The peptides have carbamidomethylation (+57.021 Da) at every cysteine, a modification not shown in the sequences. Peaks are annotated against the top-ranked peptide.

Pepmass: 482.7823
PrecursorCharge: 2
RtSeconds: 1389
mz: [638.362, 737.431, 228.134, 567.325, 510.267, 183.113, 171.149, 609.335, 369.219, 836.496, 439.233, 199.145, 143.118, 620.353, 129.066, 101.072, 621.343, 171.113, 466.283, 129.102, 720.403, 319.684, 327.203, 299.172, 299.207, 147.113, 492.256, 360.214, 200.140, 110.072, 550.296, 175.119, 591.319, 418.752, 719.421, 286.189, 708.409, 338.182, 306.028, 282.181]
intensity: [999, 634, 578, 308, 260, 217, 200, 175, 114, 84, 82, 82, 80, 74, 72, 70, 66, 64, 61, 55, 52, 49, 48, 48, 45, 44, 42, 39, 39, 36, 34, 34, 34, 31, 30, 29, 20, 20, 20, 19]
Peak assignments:
m/z 147.113: y1+ +K
m/z 567.325: y4+ +TYR
m/z 638.362: y5+ +A
m/z 319.684: y5++
m/z 737.431: y6+ +V
m/z 369.219: y6++
m/z 836.496: y7+ +V
m/z 418.752: y7++
m/z 129.066: b2+ +GA
m/z 228.134: b3+ +V
m/z 327.203: b4+ +V
m/z 129.102: y1-H2O+
m/z 286.189: y2-NH3+
m/z 550.296: y4-NH3+
m/z 620.353: y5-H2O+
m/z 719.421: y6-H2O+
m/z 720.403: y6-NH3+
m/z 360.214: y6-H2O++
m/z 101.072: a2+
m/z 200.140: a3+
m/z 299.207: a4+
m/z 143.118: int(AV-CO)
m/z 171.113: int(AV)
m/z 171.149: int(VV-CO)
m/z 199.145: int(VV)
m/z 492.256: int(ATYR)
Putative peptide: GAVVATYRK - very high
Modifications: none; Intensity explained: 78%; Backbone bonds with an ion: 5 of 8; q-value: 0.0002; Taxon: Homo sapiens; Observed mass: 963.550 Da; Order not shown by the fragments: G1-A2, T6-R8

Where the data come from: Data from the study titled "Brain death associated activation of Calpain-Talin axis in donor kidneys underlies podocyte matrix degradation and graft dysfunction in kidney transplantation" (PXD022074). The biological material was derived from Homo sapiens. Biopsies homogenised in RIPA with inhibitors; pools of five per outcome separated by SDS-PAGE, lanes cut into horizontal slices, in-gel reduction, alkylation and trypsin digestion; nano-UHPLC-MS/MS on Q Exactive HF, label-free. The peptides result from digestion with trypsin. The instrument was Q Exactive HF.